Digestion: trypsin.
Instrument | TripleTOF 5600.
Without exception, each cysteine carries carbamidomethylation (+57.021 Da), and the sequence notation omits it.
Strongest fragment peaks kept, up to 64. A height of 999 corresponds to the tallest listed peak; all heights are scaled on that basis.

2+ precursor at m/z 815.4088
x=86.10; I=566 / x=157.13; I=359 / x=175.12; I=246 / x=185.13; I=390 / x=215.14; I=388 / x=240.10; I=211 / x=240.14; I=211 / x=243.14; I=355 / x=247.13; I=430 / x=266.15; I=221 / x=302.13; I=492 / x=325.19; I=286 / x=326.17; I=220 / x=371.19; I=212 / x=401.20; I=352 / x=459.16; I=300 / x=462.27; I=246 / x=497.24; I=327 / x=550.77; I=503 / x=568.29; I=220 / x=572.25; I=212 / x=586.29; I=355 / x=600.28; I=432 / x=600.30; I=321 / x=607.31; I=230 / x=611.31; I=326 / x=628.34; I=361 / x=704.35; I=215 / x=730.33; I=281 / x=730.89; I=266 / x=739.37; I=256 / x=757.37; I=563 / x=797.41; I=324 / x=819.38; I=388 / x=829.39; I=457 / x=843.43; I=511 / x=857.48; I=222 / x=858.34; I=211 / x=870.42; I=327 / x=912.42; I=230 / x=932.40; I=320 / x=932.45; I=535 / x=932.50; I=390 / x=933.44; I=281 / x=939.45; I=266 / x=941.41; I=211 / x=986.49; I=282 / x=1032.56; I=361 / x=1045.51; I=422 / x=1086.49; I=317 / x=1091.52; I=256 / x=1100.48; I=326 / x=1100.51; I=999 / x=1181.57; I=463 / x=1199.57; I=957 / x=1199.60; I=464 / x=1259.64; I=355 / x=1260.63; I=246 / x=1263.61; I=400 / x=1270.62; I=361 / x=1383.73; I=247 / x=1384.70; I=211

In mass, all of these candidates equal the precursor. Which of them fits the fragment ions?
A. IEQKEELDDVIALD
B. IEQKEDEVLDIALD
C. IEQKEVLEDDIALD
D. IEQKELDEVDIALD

A - IEQKEELDDVIALD. Totals of matched b and y ions: 10 for A, 7 for B, 7 for C and 7 for D.

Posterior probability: 98%
Labelled peaks:
* 86.10 = immonium L/I
* 215.14 = a2
* 243.14 = b2
* 247.13 = y2
* 371.19 = b3
* 550.77 = b9^2
* 600.30 = b10^2
* 611.31 = b5-NH3
* 628.34 = b5
* 739.37 = b6-H2O
* 757.37 = b6
* 1100.51 = b9
* 1181.57 = b10-H2O
* 1199.57 = b10
* 1259.64 = y11
* 1383.73 = b12